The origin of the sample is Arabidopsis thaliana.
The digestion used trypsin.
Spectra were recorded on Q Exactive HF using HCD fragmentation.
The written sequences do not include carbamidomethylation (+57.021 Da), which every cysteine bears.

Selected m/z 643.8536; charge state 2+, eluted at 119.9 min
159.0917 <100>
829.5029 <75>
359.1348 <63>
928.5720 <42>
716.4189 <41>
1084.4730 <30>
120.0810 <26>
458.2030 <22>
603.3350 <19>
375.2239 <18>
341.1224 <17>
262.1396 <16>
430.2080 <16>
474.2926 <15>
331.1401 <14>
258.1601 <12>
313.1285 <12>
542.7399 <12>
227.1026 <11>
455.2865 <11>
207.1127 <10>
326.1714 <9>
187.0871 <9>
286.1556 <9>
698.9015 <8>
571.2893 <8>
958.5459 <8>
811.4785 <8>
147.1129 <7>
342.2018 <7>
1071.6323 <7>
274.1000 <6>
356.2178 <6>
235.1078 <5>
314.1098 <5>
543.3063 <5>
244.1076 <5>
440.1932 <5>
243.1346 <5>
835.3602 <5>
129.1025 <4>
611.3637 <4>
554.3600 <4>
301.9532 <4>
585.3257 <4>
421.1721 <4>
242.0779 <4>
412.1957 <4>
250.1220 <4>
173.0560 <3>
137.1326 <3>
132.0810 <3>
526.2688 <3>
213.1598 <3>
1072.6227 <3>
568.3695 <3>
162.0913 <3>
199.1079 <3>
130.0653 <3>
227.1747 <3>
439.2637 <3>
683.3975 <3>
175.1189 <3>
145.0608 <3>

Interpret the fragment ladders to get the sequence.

Precursor m/z 643.8536 at 2+ works out to 1285.693 Da neutral mass.

In the y series, reading runs from the C-terminus and begins at water plus a proton (19.018):
y1 147.1129: +128.0951 = K
y2 262.1396: +115.0267 = D
y3 375.2239: +113.0843 = L/I
y4 474.2926: +99.0687 = V
y5 603.3350: +129.0424 = E
y6 716.4189: +113.0839 = L/I
y7 829.5029: +113.0840 = L/I
y8 928.5720: +99.0691 = V
Mass difference, last y ion to MH+: 358.13 = a gap (residues unknown)

b-ion ladder, read starting at the N-terminus, from a single proton (1.007):
b2 173.0560: +172.0487 = a gap, perhaps D + G
b3 359.1348: +186.0788 = W
b4 458.2030: +99.0682 = V
b5 571.2893: +113.0863 = L/I

Partial sequence: (172.0487 Da)WVLLEVLDK. Leu and Ile weigh the same, so both are written L.

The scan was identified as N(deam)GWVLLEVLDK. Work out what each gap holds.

N(deam)G weighs 172.048, for the gap of 172.0487.
Peptide mass: 1285.692 Da (calculated).

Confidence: 99%
Ion assignments: {"129.1025": "y1-H2O", "145.0608": "a2", "147.1129": "y1", "159.0917": "immonium W", "173.0560": "b2", "213.1598": "internal VL", "227.1747": "internal LL", "243.1346": "internal LE", "244.1076": "internal GW", "258.1601": "internal WV-CO", "262.1396": "y2", "286.1556": "internal WV", "331.1401": "a3", "341.1224": "b3-H2O", "342.2018": "internal LEV", "356.2178": "internal LLE", "359.1348": "b3", "375.2239": "y3", "430.2080": "a4", "440.1932": "b4-H2O", "455.2865": "internal VLLE", "458.2030": "b4", "474.2926": "y4", "571.2893": "b5", "585.3257": "y5-H2O", "603.3350": "y5", "716.4189": "y6", "829.5029": "y7", "928.5720": "y8"}